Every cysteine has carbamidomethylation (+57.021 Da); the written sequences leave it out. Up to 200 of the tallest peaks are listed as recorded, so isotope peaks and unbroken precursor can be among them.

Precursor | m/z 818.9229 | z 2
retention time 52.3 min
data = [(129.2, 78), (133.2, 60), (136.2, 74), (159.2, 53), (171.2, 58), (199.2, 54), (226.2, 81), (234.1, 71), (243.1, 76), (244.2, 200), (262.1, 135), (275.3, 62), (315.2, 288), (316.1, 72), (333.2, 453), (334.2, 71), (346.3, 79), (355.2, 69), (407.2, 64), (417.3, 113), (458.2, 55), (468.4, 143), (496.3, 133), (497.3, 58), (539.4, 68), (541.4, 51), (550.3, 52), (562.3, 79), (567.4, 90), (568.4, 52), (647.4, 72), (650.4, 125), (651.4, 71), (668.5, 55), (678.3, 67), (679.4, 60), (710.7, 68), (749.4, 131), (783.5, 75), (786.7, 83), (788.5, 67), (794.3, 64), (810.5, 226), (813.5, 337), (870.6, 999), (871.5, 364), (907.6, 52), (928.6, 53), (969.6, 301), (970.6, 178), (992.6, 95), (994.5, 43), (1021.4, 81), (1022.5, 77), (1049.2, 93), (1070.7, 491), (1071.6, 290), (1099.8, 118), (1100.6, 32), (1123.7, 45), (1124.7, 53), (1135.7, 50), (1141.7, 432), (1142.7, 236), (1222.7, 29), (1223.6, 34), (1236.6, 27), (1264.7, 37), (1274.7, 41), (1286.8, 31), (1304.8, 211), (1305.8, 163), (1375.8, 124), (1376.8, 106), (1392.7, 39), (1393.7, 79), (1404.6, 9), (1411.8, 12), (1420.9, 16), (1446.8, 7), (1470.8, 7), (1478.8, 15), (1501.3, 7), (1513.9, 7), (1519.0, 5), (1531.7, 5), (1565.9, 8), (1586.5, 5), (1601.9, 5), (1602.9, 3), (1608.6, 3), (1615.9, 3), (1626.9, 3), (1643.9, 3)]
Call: CTAYATVGPSLVAAGAK
Match confidence: 0.98
Runners-up: none close
Matched intensity: 72%
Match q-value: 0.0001
Measured neutral mass: 1635.831 Da
Stretches of unproven order: C1-T2, P9-V12, G15-K17
What each peak is:
129.2 → y1-H2O+
133.2 → a1+
136.2 → immonium Y
234.1 → a2+
244.2 → b2-H2O+
262.1 → b2+
275.3 → y3+
315.2 → b3-H2O+
333.2 → b3+
346.3 → y4+
407.2 → y9++
417.3 → y5+
468.4 → a4+
496.3 → b4+
497.3 → b4+ iso1
539.4 → a5+
550.3 → b5-NH3+
567.4 → b5+
650.4 → b6-H2O+
749.4 → b7-H2O+
813.5 → y9+
870.6 → y10+
871.5 → y10+ iso1
969.6 → y11+
970.6 → y11+ iso1
1070.7 → y12+
1071.6 → y12+ iso1
1123.7 → y13-H2O+
1124.7 → y13-NH3+
1141.7 → y13+
1142.7 → y13+ iso1
1274.7 → b13-NH3+
1286.8 → y14-H2O+
1304.8 → y14+
1305.8 → y14+ iso1
1375.8 → y15+
1376.8 → y15+ iso1

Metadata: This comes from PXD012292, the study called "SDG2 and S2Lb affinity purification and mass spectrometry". The material is from Arabidopsis thaliana. The digestion used trypsin. For these measurements the instrument was Orbitrap Fusion. MS2 resolution: low (0.5 m/z tolerance).